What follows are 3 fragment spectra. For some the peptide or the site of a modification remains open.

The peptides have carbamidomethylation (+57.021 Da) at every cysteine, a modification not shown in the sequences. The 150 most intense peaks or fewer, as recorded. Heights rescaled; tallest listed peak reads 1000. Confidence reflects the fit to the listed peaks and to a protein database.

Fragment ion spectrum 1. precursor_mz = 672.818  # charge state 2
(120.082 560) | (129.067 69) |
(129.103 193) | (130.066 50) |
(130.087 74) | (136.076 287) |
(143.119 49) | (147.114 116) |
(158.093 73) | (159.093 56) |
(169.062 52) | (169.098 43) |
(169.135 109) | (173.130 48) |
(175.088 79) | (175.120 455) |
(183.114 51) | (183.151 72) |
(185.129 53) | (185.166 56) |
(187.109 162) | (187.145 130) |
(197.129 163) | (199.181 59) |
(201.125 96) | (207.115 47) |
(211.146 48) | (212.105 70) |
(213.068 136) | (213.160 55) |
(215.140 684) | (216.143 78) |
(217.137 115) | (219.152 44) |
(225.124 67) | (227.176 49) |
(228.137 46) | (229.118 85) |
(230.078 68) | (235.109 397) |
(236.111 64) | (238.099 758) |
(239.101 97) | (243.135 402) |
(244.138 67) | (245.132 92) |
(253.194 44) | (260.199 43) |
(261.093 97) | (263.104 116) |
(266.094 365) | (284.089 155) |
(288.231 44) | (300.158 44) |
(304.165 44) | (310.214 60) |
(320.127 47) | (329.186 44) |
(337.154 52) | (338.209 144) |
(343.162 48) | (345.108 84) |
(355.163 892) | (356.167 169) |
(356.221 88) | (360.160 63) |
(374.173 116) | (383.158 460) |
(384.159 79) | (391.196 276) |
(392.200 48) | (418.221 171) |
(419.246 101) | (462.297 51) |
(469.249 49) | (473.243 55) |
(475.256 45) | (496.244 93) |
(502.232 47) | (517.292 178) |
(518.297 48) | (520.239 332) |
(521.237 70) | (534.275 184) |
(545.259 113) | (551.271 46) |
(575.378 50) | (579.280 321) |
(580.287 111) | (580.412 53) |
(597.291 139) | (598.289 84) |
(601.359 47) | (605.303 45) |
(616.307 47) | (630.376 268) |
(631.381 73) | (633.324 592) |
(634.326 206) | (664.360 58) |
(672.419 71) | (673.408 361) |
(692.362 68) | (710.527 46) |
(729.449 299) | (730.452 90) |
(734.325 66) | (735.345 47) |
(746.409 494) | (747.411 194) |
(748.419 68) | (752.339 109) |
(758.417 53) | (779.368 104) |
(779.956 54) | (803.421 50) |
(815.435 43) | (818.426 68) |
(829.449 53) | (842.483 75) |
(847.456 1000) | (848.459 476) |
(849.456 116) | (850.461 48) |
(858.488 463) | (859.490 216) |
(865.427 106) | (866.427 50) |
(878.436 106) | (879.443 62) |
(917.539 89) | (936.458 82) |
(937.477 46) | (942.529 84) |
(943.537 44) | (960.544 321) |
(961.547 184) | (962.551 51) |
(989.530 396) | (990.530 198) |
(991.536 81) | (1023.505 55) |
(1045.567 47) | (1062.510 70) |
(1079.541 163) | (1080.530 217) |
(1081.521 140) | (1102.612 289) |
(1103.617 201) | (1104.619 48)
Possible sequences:
1. FSFCLGEISER, probability 0.45
Ion assignments: imm F 120.082; y1-NH3 158.093; y1 175.120; a2 207.115; b2 235.109; b2 M+1 236.111; y2 304.165; y3-NH3 374.173; y3 391.196; y3 M+1 392.200; y5 633.324; y5 M+1 634.326

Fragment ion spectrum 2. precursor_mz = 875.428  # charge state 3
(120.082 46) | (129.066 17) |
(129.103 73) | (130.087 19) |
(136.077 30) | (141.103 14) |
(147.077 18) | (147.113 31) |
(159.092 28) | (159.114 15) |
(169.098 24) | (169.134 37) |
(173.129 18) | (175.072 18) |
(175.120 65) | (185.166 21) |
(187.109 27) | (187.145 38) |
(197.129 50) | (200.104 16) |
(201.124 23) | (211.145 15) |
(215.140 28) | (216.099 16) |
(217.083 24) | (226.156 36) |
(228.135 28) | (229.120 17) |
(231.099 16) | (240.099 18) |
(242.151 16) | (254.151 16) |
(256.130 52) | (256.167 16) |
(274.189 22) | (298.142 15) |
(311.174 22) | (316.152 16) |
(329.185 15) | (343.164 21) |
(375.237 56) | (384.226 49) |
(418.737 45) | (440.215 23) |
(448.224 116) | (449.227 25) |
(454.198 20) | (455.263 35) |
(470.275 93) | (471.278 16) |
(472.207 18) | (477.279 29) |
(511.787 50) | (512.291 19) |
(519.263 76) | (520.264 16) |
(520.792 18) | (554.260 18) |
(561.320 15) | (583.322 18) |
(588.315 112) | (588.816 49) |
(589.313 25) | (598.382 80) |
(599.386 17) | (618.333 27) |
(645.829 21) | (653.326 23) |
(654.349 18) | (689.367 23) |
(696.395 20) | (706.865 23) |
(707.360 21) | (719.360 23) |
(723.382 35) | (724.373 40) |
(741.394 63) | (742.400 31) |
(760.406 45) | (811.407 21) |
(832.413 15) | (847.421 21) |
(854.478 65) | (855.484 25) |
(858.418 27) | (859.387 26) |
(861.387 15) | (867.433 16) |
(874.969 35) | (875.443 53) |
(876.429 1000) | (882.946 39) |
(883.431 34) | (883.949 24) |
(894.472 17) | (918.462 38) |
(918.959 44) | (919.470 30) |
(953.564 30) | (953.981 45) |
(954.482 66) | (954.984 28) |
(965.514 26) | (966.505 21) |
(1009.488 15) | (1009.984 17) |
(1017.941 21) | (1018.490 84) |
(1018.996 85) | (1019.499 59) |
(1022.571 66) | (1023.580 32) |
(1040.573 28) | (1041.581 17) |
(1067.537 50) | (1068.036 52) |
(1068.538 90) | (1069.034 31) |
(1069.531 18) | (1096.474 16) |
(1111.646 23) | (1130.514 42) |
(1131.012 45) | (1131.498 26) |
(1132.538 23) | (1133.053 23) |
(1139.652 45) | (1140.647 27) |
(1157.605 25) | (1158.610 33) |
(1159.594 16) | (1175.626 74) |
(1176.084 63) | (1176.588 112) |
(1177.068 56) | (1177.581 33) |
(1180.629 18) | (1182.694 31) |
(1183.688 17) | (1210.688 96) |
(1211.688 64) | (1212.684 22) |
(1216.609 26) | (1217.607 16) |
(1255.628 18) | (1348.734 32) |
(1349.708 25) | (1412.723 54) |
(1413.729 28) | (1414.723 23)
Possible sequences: unknown

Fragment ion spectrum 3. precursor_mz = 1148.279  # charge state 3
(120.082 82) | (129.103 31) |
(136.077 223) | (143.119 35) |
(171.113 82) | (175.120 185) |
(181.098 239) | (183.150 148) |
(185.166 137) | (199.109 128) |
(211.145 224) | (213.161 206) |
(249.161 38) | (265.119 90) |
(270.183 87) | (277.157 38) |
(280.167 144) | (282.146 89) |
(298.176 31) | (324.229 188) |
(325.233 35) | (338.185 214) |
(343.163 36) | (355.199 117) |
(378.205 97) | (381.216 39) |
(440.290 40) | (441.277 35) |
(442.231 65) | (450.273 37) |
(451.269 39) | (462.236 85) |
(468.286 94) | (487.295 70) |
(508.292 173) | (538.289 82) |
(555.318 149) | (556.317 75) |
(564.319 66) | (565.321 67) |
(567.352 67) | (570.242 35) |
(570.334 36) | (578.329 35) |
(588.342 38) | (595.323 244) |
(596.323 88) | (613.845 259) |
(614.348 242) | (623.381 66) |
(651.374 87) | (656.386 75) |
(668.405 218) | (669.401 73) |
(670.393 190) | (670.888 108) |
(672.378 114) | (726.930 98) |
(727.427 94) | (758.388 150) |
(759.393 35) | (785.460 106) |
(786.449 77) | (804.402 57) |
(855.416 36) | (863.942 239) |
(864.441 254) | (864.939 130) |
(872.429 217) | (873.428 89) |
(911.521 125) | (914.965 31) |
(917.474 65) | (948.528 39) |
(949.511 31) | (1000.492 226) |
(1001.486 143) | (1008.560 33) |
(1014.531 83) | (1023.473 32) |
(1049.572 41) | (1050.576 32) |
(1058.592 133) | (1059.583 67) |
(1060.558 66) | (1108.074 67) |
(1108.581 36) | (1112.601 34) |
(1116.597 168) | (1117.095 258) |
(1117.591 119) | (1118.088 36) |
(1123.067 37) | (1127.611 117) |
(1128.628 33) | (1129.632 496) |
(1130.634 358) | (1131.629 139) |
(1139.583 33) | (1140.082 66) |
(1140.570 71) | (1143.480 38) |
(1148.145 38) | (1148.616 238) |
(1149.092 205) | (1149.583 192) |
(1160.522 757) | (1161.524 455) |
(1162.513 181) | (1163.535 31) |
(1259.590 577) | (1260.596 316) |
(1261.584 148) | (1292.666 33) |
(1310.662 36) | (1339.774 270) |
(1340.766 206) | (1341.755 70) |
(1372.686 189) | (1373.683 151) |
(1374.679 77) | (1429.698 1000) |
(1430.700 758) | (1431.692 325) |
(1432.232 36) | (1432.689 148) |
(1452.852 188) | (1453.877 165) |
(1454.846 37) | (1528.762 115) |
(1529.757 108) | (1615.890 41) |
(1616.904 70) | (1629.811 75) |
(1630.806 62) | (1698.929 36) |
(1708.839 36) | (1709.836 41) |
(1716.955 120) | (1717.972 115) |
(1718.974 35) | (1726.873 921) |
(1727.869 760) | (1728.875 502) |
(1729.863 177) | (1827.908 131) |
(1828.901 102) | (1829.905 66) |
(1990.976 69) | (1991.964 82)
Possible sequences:
1. VLIDNIKDFAPIIYTPTVGLVCQNYSGLYR, probability 0.99
Elemental formula: C159H248N38O45S; Calculated monoisotopic mass: 3441.8006 Da; Share of listed intensity explained: 79%
Ion assignments: imm F 120.082; imm Y 136.077; int GL-CO 143.119; int GL 171.113; y1 175.120; int TP-H2O 181.098; int PI-CO 183.150; a2 185.166; int TP 199.109; int PI 211.145; b2 213.161; int IY-CO 249.161; int YT 265.119; int VGL 270.183; int IY 277.157; int PTV-H2O 280.167; int PTV 298.176; int PII 324.229; int PII M+1 325.233; y2 338.185; int IDN 343.163; int PTVG 355.199; int IYT 378.205; b4 441.277; y3 451.269; int KDFA 462.236; int PTVGL 468.286; int PIIY 487.295; y4 508.292; b5-NH3 538.289; b5 555.318; b5 M+1 556.317; b10^2 565.321; int PTVGLV 567.352; int PIIYT 588.342; y5 595.323; y5 M+1 596.323; b11^2 613.845; b11^2 M+1 614.348; b6-NH3 651.374; b6 668.405; b12^2 670.393; b13^2 726.930; b13^2 M+1 727.427; y6 758.388; y6 M+1 759.393; y7-NH3 855.416; y15^2 863.942; y15^2 M+1 864.441; y15^2 M+2 864.939; y7 872.429; y7 M+1 873.428; b8 911.521; b17-NH3^2 949.511; y8 1000.492; b9 1058.592; b10-NH3 1112.601; b10 1129.632; b10 M+1 1130.634; b10 M+2 1131.629; y9-NH3 1143.480; y9 1160.522; y9 M+1 1161.524; y10 1259.590; y10 M+1 1260.596; b12 1339.774; b12 M+1 1340.766; y11 1372.686; y11 M+1 1373.683; y11 M+2 1374.679; y12 1429.698; y12 M+1 1430.700; y12 M+2 1431.692; y12 M+3 1432.689; b13 1452.852; y13 1528.762; y13 M+1 1529.757; y14 1629.811; y14 M+1 1630.806; y15-H2O 1708.839; y15-NH3 1709.836; b15 1716.955; b15 M+1 1717.972; b15 M+2 1718.974; y15 1726.873; y15 M+1 1727.869; y15 M+2 1728.875; y16 1827.908; y16 M+1 1828.901; y16 M+2 1829.905; y17 1990.976; y17 M+1 1991.964

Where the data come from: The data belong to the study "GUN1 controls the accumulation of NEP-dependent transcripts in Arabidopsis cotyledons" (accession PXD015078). The sample material stems from Arabidopsis thaliana. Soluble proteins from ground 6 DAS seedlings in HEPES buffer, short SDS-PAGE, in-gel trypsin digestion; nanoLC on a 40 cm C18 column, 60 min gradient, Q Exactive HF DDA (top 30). Cleaved with trypsin.